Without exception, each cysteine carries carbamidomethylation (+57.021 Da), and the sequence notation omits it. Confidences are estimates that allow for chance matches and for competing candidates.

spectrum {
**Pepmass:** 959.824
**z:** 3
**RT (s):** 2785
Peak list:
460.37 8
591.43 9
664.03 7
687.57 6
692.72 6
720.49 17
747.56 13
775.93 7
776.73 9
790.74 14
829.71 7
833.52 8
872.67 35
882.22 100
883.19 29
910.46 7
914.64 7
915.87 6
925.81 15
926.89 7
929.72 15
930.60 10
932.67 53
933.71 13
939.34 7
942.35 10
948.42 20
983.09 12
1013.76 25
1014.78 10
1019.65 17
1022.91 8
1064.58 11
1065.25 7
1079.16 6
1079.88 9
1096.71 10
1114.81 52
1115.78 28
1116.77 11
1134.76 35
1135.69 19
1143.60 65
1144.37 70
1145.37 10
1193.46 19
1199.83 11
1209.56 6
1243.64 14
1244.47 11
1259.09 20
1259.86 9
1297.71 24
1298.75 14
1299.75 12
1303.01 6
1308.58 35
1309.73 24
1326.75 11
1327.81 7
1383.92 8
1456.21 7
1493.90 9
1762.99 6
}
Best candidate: MKTVKVN[+0.9840]IVTPDGPVYDADIEMVSVR [tentative] / MKTVKVNIVTPDGPVYDADIEMVSVR at M+1 [speculative]
Measured neutral mass: 2876.450 Da
Fragment matches for the first candidate: {"y5": 591.43, "b6": 687.57, "y6": 720.49, "y13^2": 747.56, "y14^2": 775.93, "b16^2": 872.67, "y16^2": 882.22, "y17^2": 932.67, "y9": 1019.65, "b20^2": 1079.88, "y10": 1134.76, "y10 iso1": 1135.69, "b21^2": 1144.37, "b23^2 or y23^2": 1259.09, "y11": 1297.71, "y11 iso1": 1298.75, "b24^2": 1303.01, "y13": 1493.90, "y16": 1762.99}

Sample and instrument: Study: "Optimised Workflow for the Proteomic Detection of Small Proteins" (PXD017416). The sample originates from Bacillus subtilis subsp. subtilis str. 168. Proteolytic enzyme: trypsin. Which fragmentation method? CID. Fragment tolerance: 0.5 m/z.